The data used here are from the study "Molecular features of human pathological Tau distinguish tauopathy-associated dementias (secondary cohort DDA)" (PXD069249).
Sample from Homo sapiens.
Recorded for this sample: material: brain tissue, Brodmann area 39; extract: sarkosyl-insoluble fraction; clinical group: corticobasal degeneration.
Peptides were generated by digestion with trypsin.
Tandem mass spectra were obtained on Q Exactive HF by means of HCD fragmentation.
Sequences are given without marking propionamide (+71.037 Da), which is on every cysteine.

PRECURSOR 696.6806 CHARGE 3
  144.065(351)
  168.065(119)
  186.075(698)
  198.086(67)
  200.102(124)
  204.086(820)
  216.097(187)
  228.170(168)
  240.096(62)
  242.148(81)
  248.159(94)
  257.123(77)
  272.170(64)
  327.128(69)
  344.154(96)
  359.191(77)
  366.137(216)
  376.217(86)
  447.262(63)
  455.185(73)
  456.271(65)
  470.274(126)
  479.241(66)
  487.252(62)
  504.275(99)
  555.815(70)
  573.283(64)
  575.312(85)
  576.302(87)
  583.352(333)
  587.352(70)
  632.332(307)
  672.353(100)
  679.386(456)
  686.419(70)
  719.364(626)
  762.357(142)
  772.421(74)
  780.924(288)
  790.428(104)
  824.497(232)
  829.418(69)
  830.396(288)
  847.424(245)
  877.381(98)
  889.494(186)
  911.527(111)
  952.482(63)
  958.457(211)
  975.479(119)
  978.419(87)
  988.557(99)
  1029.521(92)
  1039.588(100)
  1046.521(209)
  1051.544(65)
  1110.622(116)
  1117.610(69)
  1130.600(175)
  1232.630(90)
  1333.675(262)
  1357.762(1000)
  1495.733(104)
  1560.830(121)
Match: VKTDEVVTLTPR with O-linked sugar of composition HexNAc2Hex2 (+730.264 Da) (unlocalised)
How sure: 90%
Precursor neutral mass: 2087.020 Da
Peak assignments:
* 272.170 = y2 +PR
* 587.352 = y5 +TLT
* 686.419 = y6 +V
* 1130.600 = y10
* 228.170 = b2 +VK
* 573.283 = b5 +TDE
* 672.353 = b6 +V
* 144.065 = oxonium HexNAc fragment
* 168.065 = oxonium HexNAc-2H2O
* 186.075 = oxonium HexNAc-H2O
* 204.086 = oxonium HexNAc
* 366.137 = oxonium HexHexNAc
* 679.386 = Y0++
* 780.924 = Y1++
* 1357.762 = Y0
* 1560.830 = Y1